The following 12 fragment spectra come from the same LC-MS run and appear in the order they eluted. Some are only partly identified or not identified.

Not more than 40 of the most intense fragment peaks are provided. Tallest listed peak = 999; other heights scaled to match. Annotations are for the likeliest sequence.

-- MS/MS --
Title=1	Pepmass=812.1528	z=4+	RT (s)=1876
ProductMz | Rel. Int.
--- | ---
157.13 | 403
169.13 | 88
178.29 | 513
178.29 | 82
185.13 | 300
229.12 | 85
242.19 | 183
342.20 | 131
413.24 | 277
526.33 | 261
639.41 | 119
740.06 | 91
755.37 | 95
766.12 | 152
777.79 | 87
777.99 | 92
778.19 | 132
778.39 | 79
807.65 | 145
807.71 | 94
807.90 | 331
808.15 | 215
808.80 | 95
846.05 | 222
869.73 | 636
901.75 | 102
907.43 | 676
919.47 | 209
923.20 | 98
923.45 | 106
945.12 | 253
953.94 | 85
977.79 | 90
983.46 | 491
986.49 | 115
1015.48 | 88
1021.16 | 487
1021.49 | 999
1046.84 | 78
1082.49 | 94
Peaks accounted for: a2 157.13, b2 185.13, int LD 229.12, int LLD 342.20, b4 413.24, b5 526.33, b6 639.41, y27⁴⁺ 766.12, precursor-H2O⁴⁺ 807.65, y21³⁺ 807.71, precursor-NH3⁴⁺ 807.90, precursor-NH3⁴⁺+i 808.15, y22³⁺ 846.05, y23³⁺ 869.73, y24³⁺ 907.43, y25³⁺ 945.12, y17²⁺ 953.94, y26³⁺ 983.46, y27³⁺ 1021.16, y27³⁺+i 1021.49, y19²⁺ 1082.49
Proposed peptides:
  ALLDILADEKE(+14.02)NGPEDTTQDDDMKQSIVK 20%
  ALLDILADE(+14.02)KENGPEDTTQDDDMKQSIVK 5%
Measured neutral mass: 3244.582 Da

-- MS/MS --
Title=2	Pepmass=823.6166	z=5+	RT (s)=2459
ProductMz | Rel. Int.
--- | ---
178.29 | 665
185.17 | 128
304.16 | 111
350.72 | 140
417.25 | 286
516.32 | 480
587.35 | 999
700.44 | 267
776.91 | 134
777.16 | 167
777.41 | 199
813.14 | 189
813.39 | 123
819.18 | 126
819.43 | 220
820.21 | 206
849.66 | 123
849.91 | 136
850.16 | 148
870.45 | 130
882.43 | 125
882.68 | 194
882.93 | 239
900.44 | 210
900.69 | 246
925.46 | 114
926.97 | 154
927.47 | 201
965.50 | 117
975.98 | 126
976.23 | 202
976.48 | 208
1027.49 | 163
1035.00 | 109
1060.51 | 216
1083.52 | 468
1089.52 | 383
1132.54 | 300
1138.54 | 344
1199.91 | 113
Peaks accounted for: a2 185.17, y2 304.16, y6²⁺ 350.72, y3 417.25, y4 516.32, y5 587.35, y6 700.44, y16²⁺ 926.97, y16²⁺+i 927.47, b27³⁺ 1027.49, y18²⁺ 1035.00, b28³⁺ 1060.51, b29³⁺ 1089.52, b30³⁺ 1138.54, b32³⁺ 1199.91
Proposed peptides:
  VIDVIHNELITHSHSSVYSENGFDRDDVSFIAVLER picked at isotope +1 85%
Modifications: none
From protein: Adenine deaminase (ade, P31441)
Measured neutral mass: 4113.047 Da (M+1 peak)

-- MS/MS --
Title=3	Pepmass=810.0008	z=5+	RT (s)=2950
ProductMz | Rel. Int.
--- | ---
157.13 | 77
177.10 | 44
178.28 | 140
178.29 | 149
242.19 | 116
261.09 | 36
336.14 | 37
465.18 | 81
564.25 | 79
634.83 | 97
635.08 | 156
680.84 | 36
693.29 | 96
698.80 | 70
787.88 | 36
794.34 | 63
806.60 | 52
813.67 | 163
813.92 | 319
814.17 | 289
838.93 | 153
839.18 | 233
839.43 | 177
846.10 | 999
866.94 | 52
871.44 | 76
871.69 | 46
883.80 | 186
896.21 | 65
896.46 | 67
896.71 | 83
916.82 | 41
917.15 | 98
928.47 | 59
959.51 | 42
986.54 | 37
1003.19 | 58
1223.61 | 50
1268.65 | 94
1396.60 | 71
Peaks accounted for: a2 177.10, b3 336.14, b4 465.18, b5 564.25, y11²⁺ 680.84, b6 693.29, b7 794.34, y23³⁺ 846.10, y24³⁺ 883.80, y25³⁺ 916.82, y25³⁺+i 917.15, y26³⁺ 959.51, y10 1223.61, y23²⁺ 1268.65, b12 1396.60
Proposed peptides:
  GFMEVETPMM(+15.99)QVIPGGAAARPFITHHNALDLDMYLR picked at isotope +1 45%
  GFMEVETPM(+15.99)MQVIPGGAAARPFITHHNALDLDMYLR picked at isotope +1 45%
From protein: Lysine--tRNA ligase (lysS, Q8XD57)
Measured neutral mass: 4044.968 Da (M+1 peak)

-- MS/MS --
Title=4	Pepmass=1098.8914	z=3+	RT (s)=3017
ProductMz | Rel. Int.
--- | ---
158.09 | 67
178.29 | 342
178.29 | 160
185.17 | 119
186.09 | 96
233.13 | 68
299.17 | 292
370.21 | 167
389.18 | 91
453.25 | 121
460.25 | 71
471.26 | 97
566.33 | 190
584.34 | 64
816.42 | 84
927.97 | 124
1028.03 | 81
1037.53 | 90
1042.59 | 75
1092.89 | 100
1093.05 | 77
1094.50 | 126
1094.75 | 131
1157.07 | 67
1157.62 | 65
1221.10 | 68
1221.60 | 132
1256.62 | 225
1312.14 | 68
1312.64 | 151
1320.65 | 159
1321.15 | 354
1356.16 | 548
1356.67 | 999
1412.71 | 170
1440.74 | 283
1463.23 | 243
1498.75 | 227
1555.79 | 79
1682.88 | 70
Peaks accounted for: no assignments
Proposed peptides: unknown
Measured neutral mass: 3293.652 Da

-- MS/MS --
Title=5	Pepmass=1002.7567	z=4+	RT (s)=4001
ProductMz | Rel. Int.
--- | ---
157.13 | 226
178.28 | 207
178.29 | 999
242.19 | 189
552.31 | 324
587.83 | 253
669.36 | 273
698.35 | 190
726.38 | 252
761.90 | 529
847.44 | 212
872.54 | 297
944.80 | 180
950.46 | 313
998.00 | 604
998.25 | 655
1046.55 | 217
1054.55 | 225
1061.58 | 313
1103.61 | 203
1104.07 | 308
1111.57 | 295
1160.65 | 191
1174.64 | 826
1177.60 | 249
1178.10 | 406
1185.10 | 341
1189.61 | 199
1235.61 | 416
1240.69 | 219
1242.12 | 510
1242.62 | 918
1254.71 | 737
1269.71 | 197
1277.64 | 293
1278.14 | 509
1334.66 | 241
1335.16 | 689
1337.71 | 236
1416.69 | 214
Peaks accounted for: y2-H2O 242.19, b14²⁺ 698.35, y7 847.44, precursor-H2O⁴⁺ 998.25, y9 1061.58, y10 1160.65, b12-H2O 1177.60, y21-H2O²⁺ 1185.10, b25-NH3²⁺ 1277.64, b25-NH3²⁺+i 1278.14, b26-NH3²⁺ 1334.66, b26-NH3²⁺+i 1335.16
Proposed peptides:
  PAAKPQETSVADEAPEVTATVISYDNYVTILDEETLK 60%
Measured neutral mass: 4006.998 Da

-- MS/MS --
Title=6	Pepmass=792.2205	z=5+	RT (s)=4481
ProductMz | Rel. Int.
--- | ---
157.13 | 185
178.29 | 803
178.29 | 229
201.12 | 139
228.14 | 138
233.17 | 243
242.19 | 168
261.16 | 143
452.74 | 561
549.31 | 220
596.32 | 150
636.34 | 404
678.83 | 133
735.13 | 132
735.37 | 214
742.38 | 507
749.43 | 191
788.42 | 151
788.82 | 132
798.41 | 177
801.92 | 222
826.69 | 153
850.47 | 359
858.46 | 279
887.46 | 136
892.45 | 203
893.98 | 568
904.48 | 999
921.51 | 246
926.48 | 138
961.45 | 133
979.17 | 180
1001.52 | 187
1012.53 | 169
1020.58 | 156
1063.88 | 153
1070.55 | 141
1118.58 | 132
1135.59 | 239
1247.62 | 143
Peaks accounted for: b2 201.12, y8²⁺ 452.74, b17³⁺ 596.32, precursor-H2O⁵⁺ 788.42, b15²⁺ 801.92, b16²⁺ 858.46, b17²⁺ 893.98, y8 904.48, y10 1118.58, b22²⁺ 1135.59, b12 1247.62
Proposed peptides:
  SLVSDDKKDTGTIEIIAPLSGEIVNIEDVPDVVFAEK picked at isotope +1 50%
  SLVSDDKKDTGTIEIIAPLSGEIVN(+0.98)IEDVPDVVFAEK 10%
Measured neutral mass: 3956.066 Da (M+1 peak)

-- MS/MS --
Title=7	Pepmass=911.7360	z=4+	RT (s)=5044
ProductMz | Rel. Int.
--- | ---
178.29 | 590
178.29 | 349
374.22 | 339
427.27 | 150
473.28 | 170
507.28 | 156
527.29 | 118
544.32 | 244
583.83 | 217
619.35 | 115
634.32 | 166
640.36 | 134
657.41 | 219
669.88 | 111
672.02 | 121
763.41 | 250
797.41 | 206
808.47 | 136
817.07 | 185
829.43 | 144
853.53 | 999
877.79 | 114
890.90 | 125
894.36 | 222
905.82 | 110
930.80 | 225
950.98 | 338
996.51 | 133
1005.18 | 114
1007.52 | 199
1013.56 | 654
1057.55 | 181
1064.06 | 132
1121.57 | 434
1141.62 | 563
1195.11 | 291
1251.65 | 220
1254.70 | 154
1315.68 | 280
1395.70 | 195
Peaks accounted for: y3 374.22, y8²⁺ 427.27, y4 473.28, y9²⁺ 507.28, b10²⁺ 527.29, y5 544.32, b11²⁺ 583.83, b12²⁺ 619.35, b18³⁺ 634.32, y6 657.41, b13²⁺ 669.88, b19³⁺ 672.02, b15-NH3²⁺ 763.41, b16²⁺ 829.43, y8 853.53, b25³⁺ 930.80, b18²⁺ 950.98, b19²⁺ 1007.52, y9 1013.56, b29³⁺ 1057.55, b20²⁺ 1064.06, b21²⁺ 1121.57, y10 1141.62, b22²⁺ 1195.11, b23²⁺ 1251.65, y11 1254.70, b24²⁺ 1315.68, b25²⁺ 1395.70
Proposed peptides:
  RDGKLPSDLAIATFGDNELLDFLQC(+57.02)PVLAVAQR picked at isotope +1 99%
Modifications: carbamidomethylation on C25
From protein: Catabolite repressor/activator (cra, P0ACP3)
Measured neutral mass: 3642.915 Da (M+1 peak)

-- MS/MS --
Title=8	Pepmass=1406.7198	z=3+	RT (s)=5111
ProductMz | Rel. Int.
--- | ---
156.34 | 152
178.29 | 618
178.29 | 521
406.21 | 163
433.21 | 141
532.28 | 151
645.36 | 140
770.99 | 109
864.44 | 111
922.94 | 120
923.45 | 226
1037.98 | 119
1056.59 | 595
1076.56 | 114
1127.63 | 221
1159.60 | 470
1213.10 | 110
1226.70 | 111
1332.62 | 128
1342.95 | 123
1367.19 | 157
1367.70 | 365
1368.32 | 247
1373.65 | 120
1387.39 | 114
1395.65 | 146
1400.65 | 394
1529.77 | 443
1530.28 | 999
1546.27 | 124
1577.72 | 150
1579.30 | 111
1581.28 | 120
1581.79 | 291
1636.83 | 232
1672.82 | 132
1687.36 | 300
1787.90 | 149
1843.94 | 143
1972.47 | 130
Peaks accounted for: y3 406.21, b4 433.21, b5 532.28, b6 645.36, y10 1056.59, y11 1127.63, b11 1159.60, y12 1226.70, y26²⁺ 1367.70, y29²⁺ 1530.28, b29²⁺ 1546.27, b15 1581.79, y31²⁺ 1636.83, y16 1672.82, y32²⁺ 1687.36, y35²⁺ 1843.94, b38²⁺ 1972.47
Proposed peptides:
  FGVEVIAETNVPLDPN(+0.98)VHQAIAMVESDDVAPGNVLGIMQK 35%
  FGVEVIAETNVPLDPNVHQAIAMVESDDVAPGNVLGIMQK picked at isotope +1 30%
  FGVEVIAETNVPLDPNVHQ(+0.98)AIAMVESDDVAPGNVLGIMQK 15%
Measured neutral mass: 4217.138 Da

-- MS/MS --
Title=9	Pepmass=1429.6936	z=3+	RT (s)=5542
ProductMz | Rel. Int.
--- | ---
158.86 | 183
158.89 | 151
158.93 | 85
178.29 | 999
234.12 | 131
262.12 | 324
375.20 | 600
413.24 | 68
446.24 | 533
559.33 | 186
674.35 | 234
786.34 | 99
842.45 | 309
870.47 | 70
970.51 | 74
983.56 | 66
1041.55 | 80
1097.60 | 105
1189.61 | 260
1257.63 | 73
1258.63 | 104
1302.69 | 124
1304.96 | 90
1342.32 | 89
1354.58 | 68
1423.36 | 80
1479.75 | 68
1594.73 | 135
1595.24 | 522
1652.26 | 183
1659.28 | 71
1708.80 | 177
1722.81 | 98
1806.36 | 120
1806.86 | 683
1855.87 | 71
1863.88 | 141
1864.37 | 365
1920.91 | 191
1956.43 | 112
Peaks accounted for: a2 234.12, b2 262.12, b3 375.20, int LAID 413.24, b4 446.24, b5 559.33, b6 674.35, y7 842.45, b8 870.47, y8 970.51, b9 983.56, y9 1041.55, b10 1097.60, y11 1257.63, y11+i 1258.63, y35³⁺ 1342.32, precursor-H2O³⁺ 1423.36, y27²⁺ 1595.24, y28²⁺ 1652.26, y29²⁺ 1708.80, b30²⁺ 1722.81, y31²⁺ 1806.86, y32-NH3²⁺ 1855.87, y32²⁺ 1864.37, b33²⁺ 1920.91, y34²⁺ 1956.43
Proposed peptides:
  NFLAIDPVLNPENFSQGHLMWN(+0.98)DDLFSEAQPLWEAAR picked at isotope +1 40%
  NFLAIDPVLNPEN(+0.98)FSQGHLMWNDDLFSEAQPLWEAAR picked at isotope +1 35%
  NFLAIDPVLNPENFSQ(+0.98)GHLMWNDDLFSEAQPLWEAAR picked at isotope +1 10%
From protein: Regulatory protein SdiA (sdiA, P07026)
Measured neutral mass: 4286.059 Da (M+1 peak)

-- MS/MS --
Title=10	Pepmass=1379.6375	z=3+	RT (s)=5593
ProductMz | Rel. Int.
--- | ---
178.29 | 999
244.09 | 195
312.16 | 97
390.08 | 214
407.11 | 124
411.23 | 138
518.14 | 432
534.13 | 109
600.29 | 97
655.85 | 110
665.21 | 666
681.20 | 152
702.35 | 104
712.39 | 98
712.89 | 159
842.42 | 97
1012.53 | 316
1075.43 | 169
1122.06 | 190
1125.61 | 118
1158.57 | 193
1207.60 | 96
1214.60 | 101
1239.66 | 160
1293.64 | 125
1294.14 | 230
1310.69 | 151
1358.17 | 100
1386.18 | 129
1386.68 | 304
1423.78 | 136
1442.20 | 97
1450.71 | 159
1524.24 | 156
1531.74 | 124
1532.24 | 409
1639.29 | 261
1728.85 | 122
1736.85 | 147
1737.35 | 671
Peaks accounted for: int DQ 244.09, int PVD 312.16, b3 390.08, int PVDV 411.23, b4 518.14, y5 600.29, y12²⁺ 655.85, b5 665.21, int PVDVYQ 702.35, y13²⁺ 712.39, y13²⁺+i 712.89, y7 842.42, y9 1012.53, b9 1075.43, y10 1125.61, y22²⁺ 1214.60, y11 1239.66, y24²⁺ 1293.64, y24²⁺+i 1294.14, y12 1310.69, y27²⁺ 1386.18, y27²⁺+i 1386.68, y13 1423.78, y29²⁺ 1531.74, y29²⁺+i 1532.24, y33²⁺ 1736.85
Proposed peptides:
  C(+39.99)MDQFPVDVYQGGAGTSVNM(+15.99)NTNEVLANIGLELMGHQK 40%
Measured neutral mass: 4135.891 Da

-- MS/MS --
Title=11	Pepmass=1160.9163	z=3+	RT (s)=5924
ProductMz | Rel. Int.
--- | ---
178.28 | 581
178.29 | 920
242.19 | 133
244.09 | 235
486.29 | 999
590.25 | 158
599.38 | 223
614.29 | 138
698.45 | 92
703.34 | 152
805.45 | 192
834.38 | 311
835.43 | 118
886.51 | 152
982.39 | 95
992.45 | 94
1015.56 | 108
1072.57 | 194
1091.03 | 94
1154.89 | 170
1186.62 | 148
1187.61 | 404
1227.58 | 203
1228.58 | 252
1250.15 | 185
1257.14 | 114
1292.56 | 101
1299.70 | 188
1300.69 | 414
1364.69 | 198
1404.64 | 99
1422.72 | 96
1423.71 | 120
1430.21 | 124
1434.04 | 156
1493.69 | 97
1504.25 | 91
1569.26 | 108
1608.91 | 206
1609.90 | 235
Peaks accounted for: y2-H2O 242.19, int GEG 244.09, y4 486.29, b5 590.25, y5 599.38, y6 698.45, b6 703.34, y15²⁺ 805.45, b7 834.38, y8 886.51, b9 992.45, y9 1015.56, y10 1072.57, y11 1187.61, y12 1300.69, b13-H2O 1404.64, b14 1493.69, y15 1609.90
Proposed peptides:
  ITDEMLMSASETLAQYSPLVLN(+0.98)GEGMVLPELK 90%
Modifications: deamidation on N22
From protein: NAD-dependent malic enzyme (maeA, P26616)
Measured neutral mass: 3479.727 Da

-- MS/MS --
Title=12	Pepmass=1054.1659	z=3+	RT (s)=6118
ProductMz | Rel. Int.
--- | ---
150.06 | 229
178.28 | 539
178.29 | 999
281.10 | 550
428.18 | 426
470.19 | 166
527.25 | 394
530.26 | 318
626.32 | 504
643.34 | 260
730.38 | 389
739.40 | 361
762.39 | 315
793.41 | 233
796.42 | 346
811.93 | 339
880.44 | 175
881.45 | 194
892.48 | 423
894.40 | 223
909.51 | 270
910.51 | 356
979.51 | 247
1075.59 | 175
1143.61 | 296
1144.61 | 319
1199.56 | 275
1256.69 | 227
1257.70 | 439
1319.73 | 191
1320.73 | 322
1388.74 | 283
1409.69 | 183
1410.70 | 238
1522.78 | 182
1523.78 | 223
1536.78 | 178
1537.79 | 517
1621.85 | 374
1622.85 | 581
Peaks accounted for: no assignments
Proposed peptides: no reliable match
Measured neutral mass: 3159.476 Da

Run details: The sample under study is from Escherichia coli. Sample conditions: fraction: peptide SEC fraction 5. Cleavage enzyme: trypsin. The mass spectrometer used was Orbitrap Fusion Lumos, with HCD as the fragmentation method.